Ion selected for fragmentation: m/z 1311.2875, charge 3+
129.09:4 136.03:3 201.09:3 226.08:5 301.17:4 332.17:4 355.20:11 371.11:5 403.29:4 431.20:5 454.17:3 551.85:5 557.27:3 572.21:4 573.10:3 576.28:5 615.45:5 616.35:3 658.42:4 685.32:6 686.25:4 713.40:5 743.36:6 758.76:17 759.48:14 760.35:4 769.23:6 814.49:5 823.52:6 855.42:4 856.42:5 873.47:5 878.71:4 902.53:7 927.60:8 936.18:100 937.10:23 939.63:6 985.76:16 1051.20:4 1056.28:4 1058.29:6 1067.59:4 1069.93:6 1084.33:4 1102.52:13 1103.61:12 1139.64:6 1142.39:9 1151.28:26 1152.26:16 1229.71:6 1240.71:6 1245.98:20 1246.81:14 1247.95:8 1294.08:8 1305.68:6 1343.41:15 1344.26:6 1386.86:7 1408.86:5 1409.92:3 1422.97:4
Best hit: EVGCSNLGISQASPSSLPSFVPQEPTSEPEYHSSNLR as its M+1 isotope
Confidence: 80%
Precursor neutral mass: 3930.841 Da (M+1 peak)
Peak assignments: y16 2+ at 936.18 | y20 2+ at 1151.28 | y13 2+ at 758.76 | y17 2+ or y27-NH3 3+ at 985.76 | y24 2+ at 1343.41 | y9 or y19 2+ at 1102.52 | y25 2+ at 1386.86 | b7-H2O at 685.32 | y14 2+ at 823.52 | b8-NH3 at 743.36 | b9-NH3 at 856.42 | y5 at 576.28 | b9 at 873.47 | y9 2+ at 551.85 | b4-H2O at 371.11 | y6 at 713.40 | b6-H2O at 572.21 | imm. Y at 136.03 | a2 at 201.09

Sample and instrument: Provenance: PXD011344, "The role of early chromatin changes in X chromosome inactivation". Origin (species): Mus musculus. Protein digestion was performed with trypsin. Tandem mass spectra were obtained on Orbitrap Fusion by means of HCD fragmentation. MS2 resolution: low (0.5 m/z tolerance).